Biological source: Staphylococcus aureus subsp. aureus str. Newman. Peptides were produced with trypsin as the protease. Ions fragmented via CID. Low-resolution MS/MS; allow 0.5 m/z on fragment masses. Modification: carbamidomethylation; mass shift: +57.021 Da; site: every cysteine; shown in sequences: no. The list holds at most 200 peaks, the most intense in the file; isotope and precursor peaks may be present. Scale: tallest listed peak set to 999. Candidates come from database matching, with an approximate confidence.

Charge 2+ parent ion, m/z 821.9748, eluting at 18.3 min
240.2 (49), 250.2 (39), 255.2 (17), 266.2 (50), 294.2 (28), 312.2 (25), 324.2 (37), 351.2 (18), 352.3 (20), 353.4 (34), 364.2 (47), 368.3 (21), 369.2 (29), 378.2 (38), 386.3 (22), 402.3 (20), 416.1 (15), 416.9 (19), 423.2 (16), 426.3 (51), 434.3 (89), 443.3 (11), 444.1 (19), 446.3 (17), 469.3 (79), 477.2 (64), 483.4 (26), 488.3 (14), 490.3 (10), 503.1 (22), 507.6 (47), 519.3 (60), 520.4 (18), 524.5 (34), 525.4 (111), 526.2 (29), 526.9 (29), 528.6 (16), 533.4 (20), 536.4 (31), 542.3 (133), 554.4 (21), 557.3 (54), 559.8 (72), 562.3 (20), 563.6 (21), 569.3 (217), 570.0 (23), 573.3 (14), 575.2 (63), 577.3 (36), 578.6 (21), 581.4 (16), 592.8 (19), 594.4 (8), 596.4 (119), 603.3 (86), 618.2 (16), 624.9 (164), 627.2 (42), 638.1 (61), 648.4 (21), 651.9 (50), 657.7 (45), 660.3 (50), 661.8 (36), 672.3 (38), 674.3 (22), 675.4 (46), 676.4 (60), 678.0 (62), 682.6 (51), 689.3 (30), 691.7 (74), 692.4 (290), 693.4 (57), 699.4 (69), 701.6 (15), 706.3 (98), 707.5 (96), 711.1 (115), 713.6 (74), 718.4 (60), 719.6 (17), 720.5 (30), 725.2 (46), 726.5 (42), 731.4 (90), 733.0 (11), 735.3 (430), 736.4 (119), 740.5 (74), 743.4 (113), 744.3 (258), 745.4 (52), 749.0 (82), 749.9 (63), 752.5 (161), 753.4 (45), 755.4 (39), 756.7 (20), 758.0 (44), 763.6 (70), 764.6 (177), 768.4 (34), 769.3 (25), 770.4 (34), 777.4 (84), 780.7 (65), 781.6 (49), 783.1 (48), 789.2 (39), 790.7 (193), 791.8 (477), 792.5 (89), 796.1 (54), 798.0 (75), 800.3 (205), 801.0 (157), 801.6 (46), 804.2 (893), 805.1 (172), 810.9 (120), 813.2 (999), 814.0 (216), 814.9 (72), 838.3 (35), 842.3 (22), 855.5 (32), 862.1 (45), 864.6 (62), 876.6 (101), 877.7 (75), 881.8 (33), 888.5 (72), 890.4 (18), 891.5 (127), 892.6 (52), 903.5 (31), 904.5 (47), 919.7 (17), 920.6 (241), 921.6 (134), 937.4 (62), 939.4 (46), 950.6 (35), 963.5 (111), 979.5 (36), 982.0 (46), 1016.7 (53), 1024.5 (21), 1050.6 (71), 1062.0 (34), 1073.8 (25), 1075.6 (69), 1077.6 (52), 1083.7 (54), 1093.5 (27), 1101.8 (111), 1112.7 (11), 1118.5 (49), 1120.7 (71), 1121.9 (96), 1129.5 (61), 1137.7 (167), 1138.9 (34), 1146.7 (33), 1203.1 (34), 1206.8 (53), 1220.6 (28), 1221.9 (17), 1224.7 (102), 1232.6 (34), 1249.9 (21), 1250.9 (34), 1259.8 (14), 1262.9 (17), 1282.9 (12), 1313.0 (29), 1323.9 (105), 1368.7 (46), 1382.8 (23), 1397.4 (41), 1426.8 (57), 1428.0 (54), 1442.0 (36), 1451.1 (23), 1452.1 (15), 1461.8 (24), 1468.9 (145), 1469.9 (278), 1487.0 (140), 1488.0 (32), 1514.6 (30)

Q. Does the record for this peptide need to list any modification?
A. Nope.

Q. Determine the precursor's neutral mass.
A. Multiplying (m/z − 1.00728) by 2 gives a neutral mass of 1641.935 Da.

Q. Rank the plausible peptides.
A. KTFESIGKPLPNRR
Assignment confidence: 99%

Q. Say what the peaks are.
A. 542.3 y4 | 569.3 y10^2 | 575.2 b5-H2O | 624.9 y11-H2O^2 | 689.3 b6-NH3 | 706.3 b6 | 749.0 y13-H2O^2 | 752.5 y6 | 753.4 y6 13C | 813.2 precursor-H2O^2 | 891.5 b8 | 892.6 b8 13C | 920.6 y8-NH3 | 921.6 y8-NH3 13C | 1050.6 y9 | 1083.7 b10-H2O | 1120.7 y10-NH3 | 1137.7 y10 | 1468.9 b13

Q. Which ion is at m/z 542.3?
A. At m/z 542.3 the ion is y4, which denotes the last 4 residues (PNRR), charge 1+.